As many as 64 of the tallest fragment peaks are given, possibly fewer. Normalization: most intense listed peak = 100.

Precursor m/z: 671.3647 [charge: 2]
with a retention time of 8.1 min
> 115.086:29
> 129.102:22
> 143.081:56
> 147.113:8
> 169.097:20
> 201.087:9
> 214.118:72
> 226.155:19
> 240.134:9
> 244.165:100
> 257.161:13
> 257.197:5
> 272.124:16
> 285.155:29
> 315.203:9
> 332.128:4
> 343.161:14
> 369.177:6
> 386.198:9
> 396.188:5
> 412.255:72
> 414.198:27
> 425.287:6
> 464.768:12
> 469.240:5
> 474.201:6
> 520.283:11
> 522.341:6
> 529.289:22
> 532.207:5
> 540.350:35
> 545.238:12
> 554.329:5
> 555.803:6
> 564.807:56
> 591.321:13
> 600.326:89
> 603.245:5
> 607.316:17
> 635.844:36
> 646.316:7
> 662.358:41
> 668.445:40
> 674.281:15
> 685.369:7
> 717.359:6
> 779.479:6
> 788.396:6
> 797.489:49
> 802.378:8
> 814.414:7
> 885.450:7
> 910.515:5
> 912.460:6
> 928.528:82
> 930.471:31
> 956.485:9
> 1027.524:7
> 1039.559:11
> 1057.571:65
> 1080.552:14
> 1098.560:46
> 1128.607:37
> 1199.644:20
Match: AAAAEMEKKPAPK 0.99
Chemical formula: C58H100N16O18S | Precursor mass error: +2.0 ppm | Explained intensity: 92% | Cleavages seen: 12 of 12 | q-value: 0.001 | Precursor neutral mass: 1340.715 Da | Peptide ends: one end was not made by the enzyme | Residues whose order the peaks leave open: none
Assigned peaks: 147.11: y1 | 244.17: y2 | 315.20: y3 | 412.26: y4 | 540.35: y5 | 668.45: y6 | 797.49: y7 | 928.53: y8 | 464.77: y8++ | 1057.57: y9 | 529.29: y9++ | 1128.61: y10 | 564.81: y10++ | 1199.64: y11 | 600.33: y11++ | 635.84: y12++ | 143.08: b2 | 214.12: b3 | 285.16: b4 | 414.20: b5 | 545.24: b6 | 674.28: b7 | 802.38: b8 | 930.47: b9 | 1027.52: b10 | 1098.56: b11 | 129.10: y1-H2O | 226.16: y2-H2O | 779.48: y7-H2O | 910.52: y8-H2O | 1039.56: y9-H2O | 520.28: y9-H2O++ | 555.80: y10-H2O++ | 591.32: y11-H2O++ | 396.19: b5-H2O | 912.46: b9-H2O | 1080.55: b11-H2O | 115.09: a2 | 257.16: a4 | 662.36: prec-H2O++ | 169.10: internal-PA | 201.09: internal-AE | 257.20: internal-KK | 272.12: internal-AAE | 332.13: internal-AEM | 343.16: internal-AAAE | 425.29: internal-KKPA

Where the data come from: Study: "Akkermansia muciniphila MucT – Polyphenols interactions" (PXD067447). Sample organism: Akkermansia muciniphila ATCC BAA-835. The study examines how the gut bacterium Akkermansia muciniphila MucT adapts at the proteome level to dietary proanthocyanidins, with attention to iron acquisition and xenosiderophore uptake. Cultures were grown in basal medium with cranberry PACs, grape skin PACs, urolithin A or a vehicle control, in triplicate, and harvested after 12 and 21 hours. The sample: strain: MucT (ATCC BAA-835); material: cells; medium: basal medium; treatment: vehicle control; time: 12 h. Cleaved with trypsin. Instrument: Orbitrap Exploris 480 (fragmentation by HCD).